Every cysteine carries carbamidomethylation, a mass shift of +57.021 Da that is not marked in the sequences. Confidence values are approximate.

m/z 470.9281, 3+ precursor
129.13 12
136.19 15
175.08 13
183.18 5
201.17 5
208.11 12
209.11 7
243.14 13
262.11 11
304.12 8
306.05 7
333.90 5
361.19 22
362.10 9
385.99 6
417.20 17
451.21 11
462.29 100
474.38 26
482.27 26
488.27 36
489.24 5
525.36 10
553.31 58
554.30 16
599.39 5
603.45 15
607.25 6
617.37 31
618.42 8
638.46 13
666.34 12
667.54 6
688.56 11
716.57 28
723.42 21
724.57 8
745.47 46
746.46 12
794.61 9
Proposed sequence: RVPEALGAEAIER
Match confidence: 99%
Not ruled out: n/a
Modifications: none
Chemical formula: C60H103N19O20
Mass error: -0.1 ppm
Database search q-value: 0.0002
Order not shown by the fragments: R1-E4
Peak identities: a(1) at 129.13 | y(1) at 175.08 | y(2) at 304.12 | b(6)++ at 333.90 | y(3) at 417.20 | b(9)++ at 462.29 | b(4) at 482.27 | y(4) at 488.27 | y(4) isotope at 489.24 | a(5) at 525.36 | b(5) at 553.31 | y(5)-H2O at 599.39 | y(5) at 617.37 | y(5) isotope at 618.42 | b(6) at 666.34 | b(6) isotope at 667.54 | b(7) at 723.42 | b(7) isotope at 724.57 | y(7) at 745.47 | y(7) isotope at 746.46

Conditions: The biological material was derived from Methylorubrum extorquens PA1. Conditions of this sample: strain: PA1; material: bacterial cells. Protease: trypsin. Spectra were recorded on Orbitrap Fusion using HCD fragmentation. MS2 resolution: low (0.5 m/z tolerance).